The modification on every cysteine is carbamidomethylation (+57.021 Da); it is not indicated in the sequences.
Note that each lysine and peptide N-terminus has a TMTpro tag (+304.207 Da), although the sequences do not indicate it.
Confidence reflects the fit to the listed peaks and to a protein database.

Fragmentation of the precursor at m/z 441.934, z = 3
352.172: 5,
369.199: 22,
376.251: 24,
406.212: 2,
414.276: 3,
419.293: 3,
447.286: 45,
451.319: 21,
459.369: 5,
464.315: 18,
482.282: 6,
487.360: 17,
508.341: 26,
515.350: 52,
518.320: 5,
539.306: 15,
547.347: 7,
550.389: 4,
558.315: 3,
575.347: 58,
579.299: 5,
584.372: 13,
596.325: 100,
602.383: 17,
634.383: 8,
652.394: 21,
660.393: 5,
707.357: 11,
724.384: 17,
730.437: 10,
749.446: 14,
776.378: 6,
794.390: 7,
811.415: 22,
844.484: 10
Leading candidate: AAQPGSGK - secure
Theoretical neutral mass: 1322.7803 Da; Cleavages seen: 6 of 7; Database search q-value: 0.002; Protein match: Lupus La protein (SSB, P05455); Taxon: Homo sapiens
Fragment matches: 451.319: y_1; 508.341: y_2; 652.394: y_4; 749.446: y_5; 376.251: b_1; 447.286: b_2; 575.347: b_3; 634.383: y_4-H2O; 558.315: b_3-NH3; 419.293: a_2; 547.347: a_3

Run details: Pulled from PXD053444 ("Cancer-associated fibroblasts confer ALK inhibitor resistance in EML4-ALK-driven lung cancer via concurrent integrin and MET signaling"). Sample origin: Homo sapiens. Conditions of this sample: run type: fraction series; extract: whole proteome (no phospho-enrichment); tmt channels: vehicle (DMSO) or ALK inhibitor (AL1), monoculture or coculture with fibroblasts, 4 replicates each; fraction: 15. The protein sample was treated with trypsin for digestion. The experiment used Q Exactive as its mass spectrometer.